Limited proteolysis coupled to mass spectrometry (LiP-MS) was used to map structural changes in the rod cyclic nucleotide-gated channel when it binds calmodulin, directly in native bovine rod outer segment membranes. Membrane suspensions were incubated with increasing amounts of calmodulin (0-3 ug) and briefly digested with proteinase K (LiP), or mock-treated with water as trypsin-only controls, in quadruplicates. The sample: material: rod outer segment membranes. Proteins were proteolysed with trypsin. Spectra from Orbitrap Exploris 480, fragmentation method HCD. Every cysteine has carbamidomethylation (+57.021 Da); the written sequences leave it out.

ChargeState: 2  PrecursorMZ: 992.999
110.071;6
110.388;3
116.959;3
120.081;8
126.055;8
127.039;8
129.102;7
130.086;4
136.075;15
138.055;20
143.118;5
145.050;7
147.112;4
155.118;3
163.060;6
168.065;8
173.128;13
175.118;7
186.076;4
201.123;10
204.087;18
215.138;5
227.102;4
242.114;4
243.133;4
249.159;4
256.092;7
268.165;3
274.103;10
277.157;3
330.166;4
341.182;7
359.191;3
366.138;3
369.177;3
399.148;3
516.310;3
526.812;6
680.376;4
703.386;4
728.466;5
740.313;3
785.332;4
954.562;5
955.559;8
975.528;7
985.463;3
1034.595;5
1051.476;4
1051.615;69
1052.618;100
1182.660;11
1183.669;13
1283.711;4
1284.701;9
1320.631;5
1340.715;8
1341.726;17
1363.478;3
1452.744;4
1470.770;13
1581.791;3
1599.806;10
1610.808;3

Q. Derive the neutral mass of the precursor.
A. First m/z − 1.00728, then × 2: 1983.983 Da.

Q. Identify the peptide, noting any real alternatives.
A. ADSIEEGTMPPELVEVIR (confident)

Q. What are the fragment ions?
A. {"y1": 175.118, "b3-H2O": 256.092, "b3": 274.103, "int SIE": 330.166, "b4-H2O": 369.177, "y4": 516.310, "y6": 728.466, "b8-H2O": 785.332, "y8": 954.562, "y9-NH3": 1034.595, "y9": 1051.615, "y10": 1182.660, "y10+i": 1183.669, "y11": 1283.711, "y12": 1340.715, "y13-NH3": 1452.744, "y14-NH3": 1581.791}